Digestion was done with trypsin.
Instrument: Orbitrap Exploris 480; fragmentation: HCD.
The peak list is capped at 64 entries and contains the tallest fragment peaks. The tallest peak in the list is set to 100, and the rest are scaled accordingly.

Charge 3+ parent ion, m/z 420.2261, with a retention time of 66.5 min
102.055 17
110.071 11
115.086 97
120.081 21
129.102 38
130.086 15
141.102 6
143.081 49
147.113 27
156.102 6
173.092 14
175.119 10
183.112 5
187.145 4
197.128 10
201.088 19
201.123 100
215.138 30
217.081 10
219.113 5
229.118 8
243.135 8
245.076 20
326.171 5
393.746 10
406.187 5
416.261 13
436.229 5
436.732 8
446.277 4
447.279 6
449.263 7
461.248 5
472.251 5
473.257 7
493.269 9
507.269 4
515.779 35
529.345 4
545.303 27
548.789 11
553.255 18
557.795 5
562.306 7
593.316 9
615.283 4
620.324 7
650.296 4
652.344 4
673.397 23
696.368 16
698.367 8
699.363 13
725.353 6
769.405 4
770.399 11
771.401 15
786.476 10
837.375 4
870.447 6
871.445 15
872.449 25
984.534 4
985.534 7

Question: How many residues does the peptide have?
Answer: Residue count: 10.

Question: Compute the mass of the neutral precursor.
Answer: Neutral mass = 3 × (m/z − 1.00728) = 1257.656 Da.

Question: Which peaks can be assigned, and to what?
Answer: 175.119 is y1 +R | 416.261 is y3 +QL | 545.303 is y4 +E | 673.397 is y5 +K | 786.476 is y6 +L | 393.746 is y6^2+ | 515.779 is y8^2+ +DE | 229.118 is b2 +DI | 449.263 is y7-H2O^2+ | 507.269 is y8-NH3^2+ | 201.123 is a2 | 102.055 is imm E

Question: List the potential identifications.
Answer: DIDELKEQLR
Posterior probability: 0.99

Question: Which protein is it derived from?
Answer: Carbon flux regulator (aniA, Q1MAD3, Rhizobium johnstonii), residues 172 to 181 (shared; other genes: 6).

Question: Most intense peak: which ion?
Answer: m/z 201.123 represents a2, namely the first 2 residues (DI), charge 1+, minus CO.